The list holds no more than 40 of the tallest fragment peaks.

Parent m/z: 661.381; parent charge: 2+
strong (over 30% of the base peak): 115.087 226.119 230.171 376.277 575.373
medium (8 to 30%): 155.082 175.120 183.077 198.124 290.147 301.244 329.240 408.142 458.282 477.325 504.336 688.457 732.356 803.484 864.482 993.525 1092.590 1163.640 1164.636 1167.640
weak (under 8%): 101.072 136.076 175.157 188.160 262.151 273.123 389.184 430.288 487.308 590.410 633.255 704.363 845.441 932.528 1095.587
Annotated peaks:
* 376.277 = y(1) +K[+229.1629]
* 477.325 = y(2) +T
* 590.410 = y(3) +I
* 864.482 = y(6) +GGC[+57.0215]
* 993.525 = y(7) +E
* 329.240 = b(1) +[+229.1629]-V
* 458.282 = b(2) +E
* 732.356 = b(5) +GGC[+57.0215]
* 845.441 = b(6) +I
* 301.244 = a(1)
* 430.288 = a(2)
* 487.308 = a(3)
* 704.363 = a(5)
* 230.171 = tag ion
Top hit: [+229.1629]-VEGGC[+57.0215]ITK[+229.1629]
Confidence: 98%
Not ruled out: none
PTMs: a TMT 6/10/11-plex tag on the N-terminus, carbamidomethylation on C5 and a TMT 6/10/11-plex tag on K8; Calculated mass: 1320.7477 Da; Bond coverage: 5 of 7; Observed mass: 1320.747 Da; Residues whose order the peaks leave open: G3-C5

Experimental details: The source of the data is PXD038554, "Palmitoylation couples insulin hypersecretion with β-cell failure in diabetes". The sample under study is from Mus musculus. The proteins had been digested by trypsin. Acquisition instrument: Q Exactive HF.